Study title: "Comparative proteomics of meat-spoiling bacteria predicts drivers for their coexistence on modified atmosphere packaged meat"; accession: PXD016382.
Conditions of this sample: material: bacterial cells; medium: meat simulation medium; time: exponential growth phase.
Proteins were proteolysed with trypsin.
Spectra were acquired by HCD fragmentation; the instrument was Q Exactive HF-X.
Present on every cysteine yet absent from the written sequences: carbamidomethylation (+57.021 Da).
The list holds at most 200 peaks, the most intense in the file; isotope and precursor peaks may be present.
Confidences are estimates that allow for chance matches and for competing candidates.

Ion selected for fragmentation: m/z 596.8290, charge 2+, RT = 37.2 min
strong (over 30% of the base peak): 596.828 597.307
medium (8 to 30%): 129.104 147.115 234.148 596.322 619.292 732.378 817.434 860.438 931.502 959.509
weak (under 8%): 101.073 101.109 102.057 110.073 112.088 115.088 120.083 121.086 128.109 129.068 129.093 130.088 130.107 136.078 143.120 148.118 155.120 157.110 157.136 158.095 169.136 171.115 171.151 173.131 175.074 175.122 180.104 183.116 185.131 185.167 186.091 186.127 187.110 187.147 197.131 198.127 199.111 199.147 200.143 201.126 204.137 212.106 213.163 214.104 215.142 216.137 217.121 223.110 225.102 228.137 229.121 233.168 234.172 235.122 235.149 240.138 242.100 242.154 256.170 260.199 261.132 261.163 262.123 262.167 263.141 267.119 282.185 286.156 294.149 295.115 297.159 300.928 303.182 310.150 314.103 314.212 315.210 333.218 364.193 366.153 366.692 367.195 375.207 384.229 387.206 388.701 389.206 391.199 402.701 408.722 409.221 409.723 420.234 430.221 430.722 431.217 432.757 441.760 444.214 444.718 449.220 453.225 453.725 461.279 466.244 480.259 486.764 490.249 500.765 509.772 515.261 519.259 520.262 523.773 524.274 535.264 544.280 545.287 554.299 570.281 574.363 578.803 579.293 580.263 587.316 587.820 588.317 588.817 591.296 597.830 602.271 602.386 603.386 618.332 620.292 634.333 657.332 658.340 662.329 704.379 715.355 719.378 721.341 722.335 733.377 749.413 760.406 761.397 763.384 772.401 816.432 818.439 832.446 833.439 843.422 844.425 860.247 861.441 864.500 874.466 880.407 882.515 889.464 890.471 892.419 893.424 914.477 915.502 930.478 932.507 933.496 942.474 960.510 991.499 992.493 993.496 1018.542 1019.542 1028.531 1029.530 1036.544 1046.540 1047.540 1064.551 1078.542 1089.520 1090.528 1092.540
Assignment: REGFELQVSK
How sure: very high
Modified residues: none | Molecular formula: C52H85N15O17 | Precursor mass error: +15.6 ppm | Intensity explained: 50% | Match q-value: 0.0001 | Source protein: Large ribosomal subunit assembly factor BipA (typA, A0A1D2L7H3) | Location: 379-388 | Measured neutral mass: 1191.643 Da
Assignments:
596.828	precursor++
234.148	y2
860.438	b7
129.104	y1-H2O
147.115	y1
619.292	b5
959.509	b8
732.378	b6
588.317	precursor-NH3++
333.218	y3
130.088	y1-NH3
120.083	imm(F)
861.441	b7 iso1
587.820	precursor-H2O++
216.137	y2-H2O
1046.540	b9
101.073	imm(Q)
366.692	b6++
960.510	b8 iso1
286.156	b2
430.722	b7++
620.292	b5 iso1
733.377	b6 iso1
832.446	a7
235.149	y2 iso1
1047.540	b9 iso1
588.817	precursor-NH3++ iso1
1018.542	y9-H2O
242.154	internal LQ
310.150	b5++
461.279	y4
574.363	y5
187.110	internal VS
942.474	b8-NH3
367.195	b6++ iso1
102.057	imm(E)
1028.531	b9-H2O
1036.544	y9
490.249	b4
101.109	imm(K)
228.137	internal QV
704.379	a6
509.772	y9-H2O++
523.773	b9++
112.088	imm(R-NH3)
524.274	b9++ iso1
130.107	y1-H2O iso1
148.118	y1 iso1
315.210	y3-H2O
121.086	imm(F) iso1
591.296	a5
217.121	y2-NH3
715.355	b6-NH3
515.261	b9-NH3++
1029.530	b9-H2O iso1
1019.542	y9-H2O iso1
200.143	internal QV-CO
480.259	b8++
602.271	b5-NH3